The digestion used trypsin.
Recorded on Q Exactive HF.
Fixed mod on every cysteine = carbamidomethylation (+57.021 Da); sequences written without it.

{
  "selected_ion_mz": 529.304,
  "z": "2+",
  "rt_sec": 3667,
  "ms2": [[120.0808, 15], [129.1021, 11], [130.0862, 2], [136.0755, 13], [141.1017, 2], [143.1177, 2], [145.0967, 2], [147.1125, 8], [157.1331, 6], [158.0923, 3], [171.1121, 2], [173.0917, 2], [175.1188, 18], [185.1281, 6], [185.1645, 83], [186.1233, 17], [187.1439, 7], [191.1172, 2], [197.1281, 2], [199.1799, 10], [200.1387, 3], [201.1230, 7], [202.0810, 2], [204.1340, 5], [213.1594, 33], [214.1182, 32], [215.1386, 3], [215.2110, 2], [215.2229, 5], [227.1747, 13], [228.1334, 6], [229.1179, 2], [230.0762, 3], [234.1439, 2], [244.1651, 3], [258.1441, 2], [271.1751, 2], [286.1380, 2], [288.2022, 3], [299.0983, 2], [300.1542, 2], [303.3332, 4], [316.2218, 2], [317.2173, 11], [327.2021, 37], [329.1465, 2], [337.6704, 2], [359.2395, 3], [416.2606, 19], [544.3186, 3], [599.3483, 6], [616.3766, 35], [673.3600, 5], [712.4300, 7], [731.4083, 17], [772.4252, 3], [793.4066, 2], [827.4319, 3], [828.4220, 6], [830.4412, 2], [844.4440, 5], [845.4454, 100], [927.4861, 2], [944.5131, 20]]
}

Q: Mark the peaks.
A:
y1 +R	175.1188
y2 +L	288.2022
y3 +A	359.2395
y4 +G	416.2606
y6 +SI	616.3766
y7 +D	731.4083
y8 +N	845.4454
y9 +V	944.5131
b2 +IV	213.1594
b3 +N	327.2021
y1-NH3	158.0923
y2-NH3	271.1751
y6-NH3	599.3483
y8-H2O	827.4319
y8-NH3	828.4220
y9-NH3	927.4861
a2	185.1645
int IG-CO	143.1177
int AL-CO	157.1331
int IG	171.1121
int AL	185.1281
int VN-CO	186.1233
int SI	201.1230
int ND-CO	202.0810
int VN	214.1182
int ND	230.0762
int SIG	258.1441
int VND	329.1465

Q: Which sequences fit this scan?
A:
1) IVNDSIGALR (0.99)

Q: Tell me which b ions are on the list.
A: b2 and b3.

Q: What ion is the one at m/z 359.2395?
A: The signal at m/z 359.2395 corresponds to y3, namely the last 3 residues (ALR), charge 1+.

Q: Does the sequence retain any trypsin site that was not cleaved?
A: None.